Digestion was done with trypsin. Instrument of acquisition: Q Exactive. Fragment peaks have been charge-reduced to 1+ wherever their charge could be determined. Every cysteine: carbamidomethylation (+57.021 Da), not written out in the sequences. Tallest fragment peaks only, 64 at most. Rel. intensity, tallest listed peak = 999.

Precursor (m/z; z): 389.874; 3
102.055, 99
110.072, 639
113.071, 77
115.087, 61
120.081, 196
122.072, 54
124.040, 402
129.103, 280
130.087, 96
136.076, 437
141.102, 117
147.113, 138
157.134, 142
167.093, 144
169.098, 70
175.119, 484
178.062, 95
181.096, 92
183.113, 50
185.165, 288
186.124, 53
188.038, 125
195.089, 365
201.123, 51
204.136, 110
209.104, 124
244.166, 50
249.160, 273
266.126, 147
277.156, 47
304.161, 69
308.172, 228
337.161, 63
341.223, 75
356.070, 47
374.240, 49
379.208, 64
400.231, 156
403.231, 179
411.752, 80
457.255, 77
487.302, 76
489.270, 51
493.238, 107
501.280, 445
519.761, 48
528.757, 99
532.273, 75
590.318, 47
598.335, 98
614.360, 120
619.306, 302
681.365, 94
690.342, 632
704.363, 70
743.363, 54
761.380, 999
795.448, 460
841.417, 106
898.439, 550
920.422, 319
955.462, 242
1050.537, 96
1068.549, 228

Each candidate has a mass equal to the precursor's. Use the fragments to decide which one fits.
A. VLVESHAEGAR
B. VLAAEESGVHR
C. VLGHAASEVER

C
Counting the matched b and y ions gives 3 for A, 3 for B and 10 for C.

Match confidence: 99%
Interpreted peaks:
- 102.055: immonium E
- 110.072: immonium H
- 167.093: int(GH-CO)
- 175.119: y1
- 185.165: a2
- 195.089: int(GH)
- 209.104: int(HA)
- 266.126: int(GHA)
- 304.161: y2
- 308.172: int(LGH)
- 337.161: y6-NH3²⁺
- 379.208: int(LGHA)
- 403.231: y3
- 532.273: y4
- 619.306: y5
- 690.342: y6
- 743.363: y7-H2O
- 761.380: y7
- 898.439: y8
- 955.462: y9
- 1050.537: y10-H2O
- 1068.549: y10